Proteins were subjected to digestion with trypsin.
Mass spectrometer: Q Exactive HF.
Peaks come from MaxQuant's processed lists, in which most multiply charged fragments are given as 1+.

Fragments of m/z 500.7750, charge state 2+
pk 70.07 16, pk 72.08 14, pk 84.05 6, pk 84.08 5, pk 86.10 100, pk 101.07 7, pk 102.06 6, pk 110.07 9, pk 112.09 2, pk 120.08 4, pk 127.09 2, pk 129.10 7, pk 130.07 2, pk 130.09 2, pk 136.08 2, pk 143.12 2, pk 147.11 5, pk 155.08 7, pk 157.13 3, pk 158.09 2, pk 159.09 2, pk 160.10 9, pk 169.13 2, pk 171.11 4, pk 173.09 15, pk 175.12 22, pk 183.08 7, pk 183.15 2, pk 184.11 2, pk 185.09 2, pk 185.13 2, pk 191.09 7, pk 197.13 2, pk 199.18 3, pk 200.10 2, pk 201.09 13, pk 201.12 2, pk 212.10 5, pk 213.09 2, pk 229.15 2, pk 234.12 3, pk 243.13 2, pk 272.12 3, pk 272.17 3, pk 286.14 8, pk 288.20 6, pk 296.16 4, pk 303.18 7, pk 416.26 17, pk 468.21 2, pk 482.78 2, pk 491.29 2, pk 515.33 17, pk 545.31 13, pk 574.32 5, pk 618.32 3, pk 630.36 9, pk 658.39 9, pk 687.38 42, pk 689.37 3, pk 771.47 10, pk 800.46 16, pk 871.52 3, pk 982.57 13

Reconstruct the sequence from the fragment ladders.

Since the precursor at m/z 500.7750 has charge 2+, its neutral mass is 999.535 Da.

y series (read from the C-terminus; start 19.018, water plus a proton):
y1 175.12: +156.10 = R
y2 303.18: +128.06 = Q
y3 416.26: +113.08 = L/I
y4 515.33: +99.07 = V
y5 630.36: +115.03 = D
y6 687.38: +57.02 = G
y7 800.46: +113.08 = L/I
Subtract the last y ion from the whole peptide (MH+): 200.08 = possibly A + E (order not shown)

Result: <200.08>LGDVLQR, incomplete where a mass is shown. L = Leu or Ile.

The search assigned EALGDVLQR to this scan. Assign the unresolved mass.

The gap of 200.08 is EA, calculated 200.080.
The peptide's calculated mass is 999.535 Da.

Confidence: very high
Annotation: 72.08 (immonium V), 84.05 (immonium E-H2O), 86.10 (immonium L/I), 101.07 (immonium Q), 102.06 (a1), 112.09 (immonium R-NH3), 143.12 (internal-LG-CO), 157.13 (internal-AL-CO), 158.09 (y1-NH3), 171.11 (internal-LG), 173.09 (a2), 175.12 (y1), 183.08 (b2-H2O), 185.13 (internal-AL), 201.09 (b2), 272.12 (internal-GDV), 286.14 (internal-LGD), 296.16 (b3-H2O), 303.18 (y2), 416.26 (y3), 468.21 (b5-H2O), 515.33 (y4), 630.36 (y5), 687.38 (y6), 800.46 (y7)